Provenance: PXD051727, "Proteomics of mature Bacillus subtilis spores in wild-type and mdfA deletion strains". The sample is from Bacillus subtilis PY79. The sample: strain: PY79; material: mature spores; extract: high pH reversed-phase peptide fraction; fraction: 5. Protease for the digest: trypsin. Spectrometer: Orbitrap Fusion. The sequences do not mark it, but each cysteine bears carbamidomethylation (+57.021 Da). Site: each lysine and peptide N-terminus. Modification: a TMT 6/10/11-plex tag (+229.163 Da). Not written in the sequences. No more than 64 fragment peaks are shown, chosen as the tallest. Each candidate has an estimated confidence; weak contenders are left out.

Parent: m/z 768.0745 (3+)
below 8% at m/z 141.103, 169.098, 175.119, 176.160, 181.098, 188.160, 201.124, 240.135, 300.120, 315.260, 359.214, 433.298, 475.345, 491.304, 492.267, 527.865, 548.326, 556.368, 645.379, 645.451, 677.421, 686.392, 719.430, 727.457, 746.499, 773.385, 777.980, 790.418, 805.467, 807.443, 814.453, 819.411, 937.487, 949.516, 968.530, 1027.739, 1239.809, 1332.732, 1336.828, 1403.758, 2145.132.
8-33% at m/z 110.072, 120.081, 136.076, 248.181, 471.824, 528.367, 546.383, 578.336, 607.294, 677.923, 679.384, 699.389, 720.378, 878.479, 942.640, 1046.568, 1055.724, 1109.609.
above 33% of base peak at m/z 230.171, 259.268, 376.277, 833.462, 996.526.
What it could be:
1. FDDLLYLM[+15.9949]PAAQTSDK: 0.99
Formula: C98[13C]8H166N20[15N]2O32S; Calculated monoisotopic mass: 2301.1968 Da; Explained intensity: 53%; Bonds covered: 14 of 15; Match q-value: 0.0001; Observed mass: 2301.202 Da; Stretches of unproven order: F1-D2
Peak identities: immonium F = 120.081, immonium Y = 136.076, int(PA-CO) = 141.103, int(PA) = 169.098, intact tag = 230.171, int(PAA) = 240.135, y1+ = 376.277, y2+ = 491.304, b2+ = 492.267, y3+ = 578.336, b3+ = 607.294, y4+ = 679.384, b4+ = 720.378, y5-NH3+ = 790.418, a5+ = 805.467, y5+ = 807.443, b5+ = 833.462, y6+ = 878.479, y7+ = 949.516, a6+ = 968.530, b6+ = 996.526, y8+ = 1046.568, b7+ = 1109.609